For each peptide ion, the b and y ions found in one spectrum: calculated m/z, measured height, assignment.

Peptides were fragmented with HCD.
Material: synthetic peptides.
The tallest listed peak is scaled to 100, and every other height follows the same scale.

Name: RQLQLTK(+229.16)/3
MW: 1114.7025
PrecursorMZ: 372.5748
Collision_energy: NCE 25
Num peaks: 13
199.629 1 b3^2
239.165 11 y2^2
263.658 12 b4^2
285.167 31 b2
295.707 1 y3^2
370.724 6 b6^2
376.276 73 y1
398.251 49 b3
416.279 9 y5^2
477.323 100 y2
526.310 68 b4
590.407 35 y3
639.394 15 b5

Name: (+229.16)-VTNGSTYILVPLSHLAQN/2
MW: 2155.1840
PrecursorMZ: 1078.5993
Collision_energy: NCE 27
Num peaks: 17
329.239 5 b1
582.299 12 y5
669.331 13 y6
789.430 7 b6
856.483 32 b14^2
879.468 95 y8
913.025 60 b15^2
948.543 48 b16^2
952.494 11 b7
978.537 9 y9
1012.573 54 b17^2
1065.578 18 b8
1091.621 10 y10
1178.662 32 b9
1277.730 100 b10
1487.867 10 b12
1574.899 8 b13

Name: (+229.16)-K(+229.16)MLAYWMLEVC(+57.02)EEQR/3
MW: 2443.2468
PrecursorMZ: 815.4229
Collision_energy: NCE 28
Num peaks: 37
175.119 11 y1
294.218 4 b1^2
303.178 25 y2
359.738 8 b2^2
361.150 2 y5^2
410.685 3 y6^2
416.280 24 b3^2
432.220 10 y3
451.799 46 b4^2
531.748 3 y8^2
533.330 86 b5^2
561.263 5 y4
587.428 2 b1
597.268 1 y9^2
626.370 96 b6^2
690.308 2 y10^2
691.890 100 b7^2
718.469 1 b2
721.293 34 y5
748.432 57 b8^2
812.953 76 b9^2
820.362 36 y6
831.553 1 b3
862.488 24 b10^2
902.590 6 b4
942.503 4 b11^2
949.404 35 y7
1007.024 6 b12^2
1062.488 28 y8
1065.653 9 b5
1071.546 9 b13^2
1135.575 2 b14^2
1193.529 17 y9
1379.608 7 y10
1382.773 2 b7
1542.672 3 y11
1613.709 2 y12

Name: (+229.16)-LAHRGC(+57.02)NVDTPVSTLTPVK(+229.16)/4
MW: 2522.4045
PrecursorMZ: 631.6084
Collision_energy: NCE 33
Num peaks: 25
286.702 32 y3^2
337.226 9 y4^2
343.254 1 b1
376.276 25 y1
418.219 1 b9^3
451.901 9 b10^3
475.344 13 y2
484.252 6 b11^3
517.275 5 b12^3
546.286 3 b13^3
551.350 2 b3
569.311 2 b8^2
572.397 100 y3
626.825 21 b9^2
651.346 13 b16^3
673.445 28 y4
677.348 44 b10^2
725.875 2 b11^2
775.409 26 b12^2
786.529 1 y5
818.925 13 b13^2
869.449 13 b14^2
925.991 3 b15^2
976.515 2 b16^2
1353.689 1 b10

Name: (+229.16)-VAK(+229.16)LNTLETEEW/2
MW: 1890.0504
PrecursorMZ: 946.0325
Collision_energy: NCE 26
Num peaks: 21
205.097 2 y1
329.239 3 b1
334.140 2 y2
400.276 1 b2
543.358 5 b6^2
564.230 1 y4
599.900 10 b7^2
664.421 27 b8^2
693.273 1 y5
714.945 16 b9^2
779.466 45 b10^2
843.988 100 b11^2
870.618 3 b4
984.661 2 b5
1085.708 2 b6
1198.792 4 b7
1327.835 5 b8
1428.883 2 b9
1557.925 2 b10
1562.826 3 y11
1686.968 1 b11